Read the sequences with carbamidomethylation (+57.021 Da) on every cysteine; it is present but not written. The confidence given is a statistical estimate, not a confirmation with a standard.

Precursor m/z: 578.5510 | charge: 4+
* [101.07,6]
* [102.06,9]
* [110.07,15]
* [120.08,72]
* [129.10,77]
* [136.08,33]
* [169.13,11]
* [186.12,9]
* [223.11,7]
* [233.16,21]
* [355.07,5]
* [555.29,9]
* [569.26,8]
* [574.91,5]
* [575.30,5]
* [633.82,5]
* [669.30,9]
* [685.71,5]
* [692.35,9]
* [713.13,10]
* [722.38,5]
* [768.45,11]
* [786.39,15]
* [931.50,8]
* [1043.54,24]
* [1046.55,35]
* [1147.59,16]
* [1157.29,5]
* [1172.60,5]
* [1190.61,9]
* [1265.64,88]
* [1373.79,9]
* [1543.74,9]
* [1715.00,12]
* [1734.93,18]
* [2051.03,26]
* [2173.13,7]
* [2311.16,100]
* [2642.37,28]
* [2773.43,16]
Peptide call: FLKNHKYDPGQKYHFGKFG, highly likely, 90%
Mods: none
Chemical formula: C111H155N29O26
Monoisotopic mass: 2310.1698 Da
Precursor mass error: +2.2 ppm
Intensity explained: 59%
Source protein: Gastricsin (Pgc, Q9D7R7)
Residues: 42-60
Organism: Mus musculus
Observed mass: 2310.175 Da
Order not shown by the fragments: F1-L2, K3-K6, P9-Y13, F15-K17, F18-G19
Ions assigned:
parent: 2311.16
y11: 1265.64
immonium F: 120.08
b8: 1046.55
immonium Y: 136.08
y17: 2051.03
a2: 233.16
immonium H: 110.07
b6: 768.45
y6: 692.35
y5: 555.29
y13: 1543.74
b3-H2O(2+): 186.12
b7: 931.50
y2: 223.11
immonium Q: 101.07

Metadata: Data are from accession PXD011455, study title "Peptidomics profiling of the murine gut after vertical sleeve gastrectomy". The origin of the sample is Mus musculus. Protease: none. The instrument in this experiment was Q Exactive.